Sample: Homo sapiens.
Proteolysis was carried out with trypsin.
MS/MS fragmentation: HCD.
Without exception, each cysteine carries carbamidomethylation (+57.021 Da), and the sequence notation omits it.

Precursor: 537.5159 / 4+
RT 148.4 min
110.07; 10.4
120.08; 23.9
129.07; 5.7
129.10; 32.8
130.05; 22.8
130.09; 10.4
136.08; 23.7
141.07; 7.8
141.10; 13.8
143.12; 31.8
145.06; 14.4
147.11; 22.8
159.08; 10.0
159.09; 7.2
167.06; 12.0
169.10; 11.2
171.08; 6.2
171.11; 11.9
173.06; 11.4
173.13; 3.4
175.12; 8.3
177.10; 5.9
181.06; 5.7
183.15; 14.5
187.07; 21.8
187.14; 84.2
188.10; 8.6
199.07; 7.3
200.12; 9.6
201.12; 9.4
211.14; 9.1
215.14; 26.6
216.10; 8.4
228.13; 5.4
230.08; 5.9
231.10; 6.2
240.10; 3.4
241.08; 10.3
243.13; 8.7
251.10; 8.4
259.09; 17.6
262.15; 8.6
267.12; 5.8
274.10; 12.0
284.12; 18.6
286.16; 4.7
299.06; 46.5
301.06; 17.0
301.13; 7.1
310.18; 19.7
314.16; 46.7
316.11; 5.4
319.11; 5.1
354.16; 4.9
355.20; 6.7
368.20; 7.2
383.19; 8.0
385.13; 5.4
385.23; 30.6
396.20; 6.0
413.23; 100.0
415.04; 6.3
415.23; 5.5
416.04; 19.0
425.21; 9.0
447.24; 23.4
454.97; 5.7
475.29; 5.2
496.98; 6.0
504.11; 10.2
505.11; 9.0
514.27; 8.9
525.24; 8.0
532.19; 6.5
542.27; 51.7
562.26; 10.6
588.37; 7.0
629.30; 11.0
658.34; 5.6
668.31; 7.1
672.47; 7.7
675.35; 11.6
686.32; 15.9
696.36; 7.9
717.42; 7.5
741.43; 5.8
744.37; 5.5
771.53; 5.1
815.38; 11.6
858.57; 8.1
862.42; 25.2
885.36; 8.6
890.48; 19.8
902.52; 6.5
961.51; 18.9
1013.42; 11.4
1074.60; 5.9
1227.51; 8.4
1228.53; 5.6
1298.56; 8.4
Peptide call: [Carbamyl]-RNVESGEEELASKLDHYK (firm)
Mods: carbamylation on the N-terminus
Formula: C90H143N27O34
Calculated monoisotopic mass: 2146.0291 Da
Cleavages seen: 14 of 17
Protein match: Serine/threonine-protein phosphatase PGAM5, mitochondrial (PGAM5, Q96HS1)
Residues: 76-93
Protein's organism: Homo sapiens
Order not fixed by the main ion series: S12-K13
Assignments: 413.23 -> b3, 542.27 -> b4, 314.16 -> b2, 129.10 -> y1-H2O, 385.23 -> a3, 136.08 -> immonium Y, 447.24 -> y3, 147.11 -> y1, 890.48 -> y7, 310.18 -> y2, 961.51 -> y8, 686.32 -> b6, 274.10 -> ESG internal, 675.35 -> y5, 629.30 -> b5, 562.26 -> y4, 130.09 -> y1-NH3, 110.07 -> immonium H, 200.12 -> b1, 514.27 -> a4, 525.24 -> b4-NH3, 668.31 -> b6-H2O, 396.20 -> b3-NH3, 1074.60 -> y9, 658.34 -> y11-NH3(2+), 316.11 -> GEE internal, 286.16 -> a2